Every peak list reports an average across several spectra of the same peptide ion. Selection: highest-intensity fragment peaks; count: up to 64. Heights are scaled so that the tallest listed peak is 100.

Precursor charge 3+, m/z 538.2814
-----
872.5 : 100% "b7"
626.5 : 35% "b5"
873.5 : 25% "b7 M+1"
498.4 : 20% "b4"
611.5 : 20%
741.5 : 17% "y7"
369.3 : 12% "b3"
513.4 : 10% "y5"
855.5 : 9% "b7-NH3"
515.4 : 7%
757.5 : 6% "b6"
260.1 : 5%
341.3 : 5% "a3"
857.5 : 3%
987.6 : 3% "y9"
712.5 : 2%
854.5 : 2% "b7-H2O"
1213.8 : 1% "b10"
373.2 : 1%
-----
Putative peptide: RIVEQMDMPLPGAR (secure, 99%)
Chemical formula: C68H117N21O20S2; Bonds covered: 7 of 13

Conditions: Sample origin: Zea mays. Dissociation method: HCD. Fragment tolerance: 0.5 m/z.